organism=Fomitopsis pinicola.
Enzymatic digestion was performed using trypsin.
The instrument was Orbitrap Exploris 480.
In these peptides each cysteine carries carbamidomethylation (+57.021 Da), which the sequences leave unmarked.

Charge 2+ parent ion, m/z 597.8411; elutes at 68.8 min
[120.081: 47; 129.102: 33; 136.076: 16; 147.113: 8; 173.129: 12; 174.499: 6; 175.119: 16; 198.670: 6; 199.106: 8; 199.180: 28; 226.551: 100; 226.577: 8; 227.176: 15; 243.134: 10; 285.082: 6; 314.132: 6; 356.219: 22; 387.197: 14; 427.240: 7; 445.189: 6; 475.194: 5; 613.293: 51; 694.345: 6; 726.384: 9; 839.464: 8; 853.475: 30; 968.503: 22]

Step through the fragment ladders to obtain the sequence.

A precursor at m/z 597.8411 with charge 2+ means a neutral mass of 1193.668 Da.

y ions read from the C-terminal end; the starting point is water plus a proton (19.018):
y1 175.119: +156.101 = R
y3 387.197: +212.078 = maybe D + P; order not shown
y5 613.293: +226.096 = maybe E + P; order not shown
y6 726.384: +113.091 = L/I
y7 839.464: +113.080 = L/I
y8 968.503: +129.039 = E
Interval from the last y ion to the full peptide (MH+): 226.17 = tentatively L/I + L/I

b-ion ladder, read starting at the N-terminus, from a single proton (1.007):
b2 227.176: +226.169 = tentatively L/I + L/I
b3 356.219: +129.043 = E

What the steps support is {226.169}ELL{226.096}{212.078}R; they leave the rest open. Any L could be I.

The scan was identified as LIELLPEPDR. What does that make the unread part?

LI weighs 226.168, for the gap of 226.169.
PE weighs 226.095, for the gap of 226.096.
PD weighs 212.080, for the gap of 212.078.
Peptide mass: 1193.666 Da (calculated).

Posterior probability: 0.99
Fragment assignments: y1 = 175.12 | y3 = 387.20 | y5 = 613.29 | y6 = 726.38 | y7 = 839.46 | y8 = 968.50 | b2 = 227.18 | b3 = 356.22 | a2 = 199.18